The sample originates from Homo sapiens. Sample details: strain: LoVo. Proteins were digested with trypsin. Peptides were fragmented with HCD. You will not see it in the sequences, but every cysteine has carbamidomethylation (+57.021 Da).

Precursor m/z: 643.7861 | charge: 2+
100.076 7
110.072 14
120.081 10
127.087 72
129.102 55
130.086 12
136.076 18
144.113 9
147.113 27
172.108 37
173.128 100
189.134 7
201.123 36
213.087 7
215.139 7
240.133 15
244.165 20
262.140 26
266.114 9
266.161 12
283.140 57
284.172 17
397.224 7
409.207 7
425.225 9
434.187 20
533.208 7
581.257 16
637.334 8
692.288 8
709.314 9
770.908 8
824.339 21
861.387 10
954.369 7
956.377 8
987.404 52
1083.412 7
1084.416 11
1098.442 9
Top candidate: [+43.0058]-KQYDQFGDDK, confident
Calculated mass: 1285.5575 Da
Error: +0.1 ppm
Bond coverage: 8 of 9
Protein: DnaJ homolog subfamily B member 12 (DNAJB12, Q9NXW2)
Position in protein: 168-177
Species: Homo sapiens
Residues the ladder does not order: G7-D8
Peak labels: 120.081 is imm. F; 129.102 is y1-H2O; 130.086 is y1-NH3; 136.076 is imm. Y; 144.113 is a1; 147.113 is y1; 172.108 is b1; 262.140 is y2; 283.140 is b2-NH3; 434.187 is y4; 581.257 is y5; 692.288 is y6-NH3; 709.314 is y6; 824.339 is y7; 987.404 is y8; 1098.442 is y9-NH3